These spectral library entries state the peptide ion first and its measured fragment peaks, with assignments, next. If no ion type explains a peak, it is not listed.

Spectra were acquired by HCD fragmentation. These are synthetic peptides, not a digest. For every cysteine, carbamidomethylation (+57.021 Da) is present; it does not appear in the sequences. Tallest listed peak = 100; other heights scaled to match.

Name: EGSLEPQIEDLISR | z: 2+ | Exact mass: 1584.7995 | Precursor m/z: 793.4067
1070.583[100] y9
488.318[21] y4
845.472[17] y7
256.093[15] b3-H2O
226.119[14] int(PQ)
274.103[13] b3
732.389[12] y6
1199.626[10] y10
603.346[9] y5
535.797[7] y9++
173.128[6] int(SL-CO)
973.533[6] y8
175.119[6] y1
262.151[5] y2
369.177[5] b4-H2O
1181.611[5] y10-H2O
243.134[5] int(LE)
583.274[5] int(PQIED)
359.192[5] a4
339.202[4] int(PQI)
201.123[4] int(SL)
956.503[4] y8-NH3
375.235[4] y3
187.071[4] b2
169.061[3] b2-H2O
468.248[3] int(LEPQ)
1052.581[3] y9-H2O
696.355[3] int(PQIEDL)
527.282[3] y9-NH3++
387.187[3] b4
1053.554[3] y9-NH3
198.124[2] int(PQ-CO)
478.265[2] y8-H2O++
1312.701[2] y11
955.524[2] y8-H2O
245.124[2] y2-NH3
358.163[2] int(IED)
498.222[2] b5-H2O
102.055[2] a1
714.378[1] y6-H2O
246.109[1] a3
330.167[1] int(SLE)
488.238[1] a5
215.139[1] int(LE-CO)
516.230[1] b5
Confidence: firm, 99%

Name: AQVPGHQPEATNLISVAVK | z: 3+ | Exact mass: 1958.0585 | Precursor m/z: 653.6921
200.103[100] b2
183.076[42] b2-NH3
420.199[25] int(PGHQ)
1241.704[22] y12
110.071[20] H immonium
292.140[16] int(PGH)
503.318[15] y5
266.125[12] int(HQ)
147.113[10] y1
616.403[10] y6
317.218[10] y3
299.173[8] b3
246.181[8] y2
626.318[7] int(PEATNL)
729.487[7] y7
172.108[6] a2
258.145[6] int(SVA)
371.228[5] int(ISVA)
323.146[5] int(GHQ)
129.102[5] y1-H2O
195.088[5] int(GH)
830.955[5] y16++
416.285[4] y4
1352.746[4] y13-NH3
843.535[4] y8
201.124[3] int(IS)
227.105[3] int(PE)
155.080[3] int(PG)
130.085[3] y1-NH3
880.490[3] y17++
718.367[3] b7
187.106[3] int(SV)
944.579[3] y9
282.147[3] b3-NH3
821.944[3] b16++
357.211[2] int(SVAV)
127.086[2] int(PG-CO)
167.094[2] int(GH-CO)
1351.777[2] y13-H2O
Confidence: firm, 99%

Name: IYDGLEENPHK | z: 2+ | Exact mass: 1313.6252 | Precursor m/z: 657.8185
136.076[100] Y immonium
249.159[73] a2
381.224[70] y3
1038.483[42] y9
235.119[35] int(PH)
923.456[32] y8
753.351[20] y6
624.306[15] y5
1201.541[14] y10
363.213[12] y3-H2O
336.118[12] int(YDG)
495.268[11] y4
266.160[11] y2-H2O
207.125[10] int(PH-CO)
277.154[10] b2
735.344[9] y6-H2O
286.139[9] int(DGL)
279.096[9] int(YD)
110.071[8] H immonium
147.112[7] y1
1021.460[7] y9-NH3
478.237[6] y4-NH3
1020.467[6] y9-H2O
421.209[6] a4
244.092[5] int(EN)
606.303[5] y5-H2O
143.118[5] int(GL-CO)
251.102[4] int(YD-CO)
129.102[4] y1-H2O
905.447[4] y8-H2O
226.081[4] int(EN-H2O)
392.180[3] b3
415.181[3] int(DGLE)
1183.530[3] y10-H2O
171.113[3] int(GL)
259.092[2] int(EE)
349.159[2] int(NPH)
449.197[2] b4
130.086[2] y1-NH3
Confidence: firm, 99%

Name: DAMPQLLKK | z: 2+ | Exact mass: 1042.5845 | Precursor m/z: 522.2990
726.487[100] y6
429.267[32] y7++
363.748[21] y6++
187.071[20] b2
318.112[19] b3
464.786[19] y8++
129.102[18] y1-H2O
513.296[11] precursor-H2O++
857.526[8] y7
147.113[7] y1
769.393[5] b7
159.077[5] a2
275.207[5] y2
656.302[3] b6
580.379[3] int(PQLLK)
388.293[2] y3
501.377[2] y4
897.492[2] b8
452.285[2] int(PQLL)
629.440[1] y5
226.119[1] int(PQ)
Confidence: firm, 99%

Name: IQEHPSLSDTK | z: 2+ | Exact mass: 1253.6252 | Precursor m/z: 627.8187
747.387[100] y7
248.160[87] y2
110.071[44] H immonium
129.102[36] y1-H2O
242.149[32] b2
500.233[29] int(PSLSD)
267.109[29] int(EH)
508.251[28] b4
147.112[28] y1
480.255[26] a4
130.086[20] y1-NH3
1007.476[17] b9
729.375[16] y7-H2O
230.149[16] y2-H2O
450.219[16] y4
650.334[15] y6
1013.490[14] y9
371.191[14] b3
249.097[13] int(EH-H2O)
225.122[12] b2-NH3
884.447[12] y8
258.108[11] int(QE)
395.166[10] int(QEH)
235.119[10] int(HP)
563.300[9] y5
995.472[8] y9-H2O
239.113[8] int(EH-CO)
363.187[8] y3
377.155[8] int(QEH-H2O)
866.431[7] y8-H2O
185.091[7] int(PS)
385.206[6] int(PSLS)
280.166[5] int(PSL-H2O)
240.097[5] int(QE-H2O)
562.269[5] y10-H2O++
601.281[4] int(PSLSDT)
571.277[4] y10++
442.727[4] y8++
674.327[4] b6-H2O
298.173[4] int(PSL)
403.181[3] int(SLSD)
545.288[3] y5-H2O
201.123[3] int(SL)
432.207[3] y4-H2O
231.133[3] y2-NH3
167.081[3] int(PS-H2O)
433.723[2] y8-H2O++
Confidence: firm, 99%

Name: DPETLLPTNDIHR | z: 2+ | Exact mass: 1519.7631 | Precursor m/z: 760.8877
852.431[100] y7
425.166[35] b4-H2O
965.514[30] y8
425.261[20] y3
443.177[20] b4
213.087[16] b2
538.250[15] b5-H2O
1078.598[15] y9
175.119[15] y1
227.102[14] int(PE)
342.129[14] b3
310.139[12] int(PET-H2O)
185.091[11] a2
835.404[11] y7-NH3
1179.648[10] y10
328.149[10] int(PET)
556.260[8] b5
428.176[7] int(PTND)
324.118[6] b3-H2O
295.151[5] y2-NH3
834.420[5] y7-H2O
312.179[5] y2
199.108[5] int(PT)
215.139[5] int(TL)
678.321[5] int(PTNDIH)
755.379[4] y6
195.076[4] b2-H2O
528.267[4] a5
541.262[4] int(PTNDI)
654.333[3] y5
948.490[3] y8-NH3
211.144[3] int(LP)
669.346[3] b6
426.717[3] y7++
102.055[3] E immonium
187.144[3] int(TL-CO)
231.098[3] int(ET)
441.236[3] int(PETL)
540.290[3] y4
415.178[2] a4
637.301[2] y5-NH3
523.259[2] y4-NH3
408.233[2] y3-NH3
314.134[2] a3
110.071[2] H immonium
947.507[2] y8-H2O
651.333[2] b6-H2O
183.149[2] int(LP-CO)
251.150[2] int(IH)
158.093[1] y1-NH3
1061.576[1] y9-NH3
Confidence: firm, 99%